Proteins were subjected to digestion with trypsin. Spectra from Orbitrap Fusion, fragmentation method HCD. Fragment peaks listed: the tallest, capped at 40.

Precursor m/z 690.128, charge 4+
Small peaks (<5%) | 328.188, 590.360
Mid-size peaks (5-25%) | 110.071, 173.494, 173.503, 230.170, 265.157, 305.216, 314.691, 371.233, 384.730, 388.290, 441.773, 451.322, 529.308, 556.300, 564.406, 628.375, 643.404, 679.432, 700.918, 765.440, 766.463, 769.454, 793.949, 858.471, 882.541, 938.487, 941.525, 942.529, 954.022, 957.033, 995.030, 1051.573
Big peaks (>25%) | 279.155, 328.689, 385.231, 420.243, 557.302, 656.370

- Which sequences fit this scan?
  [TMTpro]-DHVLLC[Carbamidomethyl]EGEDSK[TMTpro]SDLK[TMTpro]
Estimated confidence: secure

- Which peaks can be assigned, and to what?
  110.07: imm. H, 279.16: b2(2+), 305.22: intact tag, 328.69: b3(2+), 385.23: b4(2+), 420.24: b1, 441.77: b5(2+), 451.32: y1, 529.31: a2, 557.30: b2, 564.41: y2, 628.38: a3, 643.40: y6(2+), 656.37: b3, 679.43: y3, 700.92: y7(2+), 765.44: y8(2+), 766.46: y4, 769.45: b4, 793.95: y9(2+), 858.47: y10(2+), 882.54: b5, 938.49: y11(2+), 995.03: y12(2+), 1051.57: y13(2+)